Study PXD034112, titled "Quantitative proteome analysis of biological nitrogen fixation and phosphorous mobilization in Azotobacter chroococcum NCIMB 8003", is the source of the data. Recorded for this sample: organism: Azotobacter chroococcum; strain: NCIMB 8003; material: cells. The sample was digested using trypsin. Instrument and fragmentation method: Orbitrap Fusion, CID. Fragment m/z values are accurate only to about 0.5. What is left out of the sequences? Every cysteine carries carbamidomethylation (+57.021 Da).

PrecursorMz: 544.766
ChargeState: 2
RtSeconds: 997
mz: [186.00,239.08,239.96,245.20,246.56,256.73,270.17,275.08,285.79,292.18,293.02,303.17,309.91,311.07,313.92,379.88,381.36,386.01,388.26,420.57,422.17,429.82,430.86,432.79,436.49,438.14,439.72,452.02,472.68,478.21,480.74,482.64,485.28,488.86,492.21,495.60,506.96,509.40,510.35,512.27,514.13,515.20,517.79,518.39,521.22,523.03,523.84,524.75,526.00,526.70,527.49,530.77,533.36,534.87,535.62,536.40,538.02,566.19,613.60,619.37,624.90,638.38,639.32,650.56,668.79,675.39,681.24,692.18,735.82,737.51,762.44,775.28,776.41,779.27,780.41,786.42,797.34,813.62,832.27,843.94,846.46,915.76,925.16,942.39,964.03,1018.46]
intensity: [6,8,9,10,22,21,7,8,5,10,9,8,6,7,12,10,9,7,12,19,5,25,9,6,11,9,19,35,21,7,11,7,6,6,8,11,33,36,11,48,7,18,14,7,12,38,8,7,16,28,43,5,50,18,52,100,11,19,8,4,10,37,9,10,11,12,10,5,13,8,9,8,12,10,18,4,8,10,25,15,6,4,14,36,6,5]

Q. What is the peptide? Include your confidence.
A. AGQGHDAAAYK
How sure: 0.99

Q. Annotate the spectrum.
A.
b3-H2O	239.08
b3-NH3	239.96
b4	313.92
y7²⁺	388.26
y4	452.02
y9²⁺	480.74
y10²⁺	509.40
y5	523.03
y5 M+1	523.84
prec-H2O²⁺	535.62
b6	566.19
y6	638.38
y6 M+1	639.32
y7	775.28
b9	779.27
y8	832.27
b10	942.39